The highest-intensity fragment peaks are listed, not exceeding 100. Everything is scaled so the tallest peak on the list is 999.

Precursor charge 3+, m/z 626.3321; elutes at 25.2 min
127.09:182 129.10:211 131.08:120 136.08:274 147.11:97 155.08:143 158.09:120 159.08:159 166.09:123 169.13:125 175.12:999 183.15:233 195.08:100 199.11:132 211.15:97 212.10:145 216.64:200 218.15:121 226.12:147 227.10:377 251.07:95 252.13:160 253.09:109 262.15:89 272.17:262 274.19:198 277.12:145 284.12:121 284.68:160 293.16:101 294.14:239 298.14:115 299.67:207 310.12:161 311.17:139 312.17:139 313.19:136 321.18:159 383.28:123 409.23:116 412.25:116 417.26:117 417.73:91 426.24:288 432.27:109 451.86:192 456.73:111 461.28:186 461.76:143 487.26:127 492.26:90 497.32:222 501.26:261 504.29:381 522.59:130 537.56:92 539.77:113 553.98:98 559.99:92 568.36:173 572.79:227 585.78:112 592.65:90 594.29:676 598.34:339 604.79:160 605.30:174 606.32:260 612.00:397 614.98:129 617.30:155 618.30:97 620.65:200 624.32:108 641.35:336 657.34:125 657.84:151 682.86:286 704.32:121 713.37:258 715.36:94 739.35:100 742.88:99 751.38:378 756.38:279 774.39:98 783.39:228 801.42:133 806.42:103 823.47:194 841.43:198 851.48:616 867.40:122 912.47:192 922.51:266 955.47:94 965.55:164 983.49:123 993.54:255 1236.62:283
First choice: RILNAGPEAAQDHSAK(+43.01)R
Reliability: probable
Modifications: carbamylation on K16
Formula: C77H129N29O26
Error: +4.3 ppm
Intensity explained: 37%
Bonds covered: 12 of 16
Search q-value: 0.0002
Protein: Exportin-7/Ran-binding protein 17 TPR repeats domain-containing protein (PTSG_09205, F2UN08)
Location: 648-664
Observed mass: 1875.974 Da
Ions assigned: b2-NH3++ at 127.09; y1-NH3 at 158.09; y1 at 175.12; internal AGP at 226.12; internal GPE at 284.12; b5++ at 284.68; internal PEA at 298.14; y5-H2O++ at 312.17; b6++ at 313.19; y5++ at 321.18; b3 at 383.28; y3 at 417.26; b8-NH3++ at 417.73; b8++ at 426.24; b9++ at 461.76; y4-NH3 at 487.26; b4 at 497.32; y4 at 504.29; b5 at 568.36; y11-NH3++ at 618.30; precursor-NH3+++ at 620.65; y5-NH3 at 624.32; y5 at 641.35; y6-NH3 at 739.35; y6 at 756.38; b8 at 851.48; y7-NH3 at 867.40; b9 at 922.51; y8 at 955.47; a10 at 965.55; b10 at 993.54; b12 at 1236.62

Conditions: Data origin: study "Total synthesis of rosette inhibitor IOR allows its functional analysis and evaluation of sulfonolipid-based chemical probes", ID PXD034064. For digestion, trypsin was used.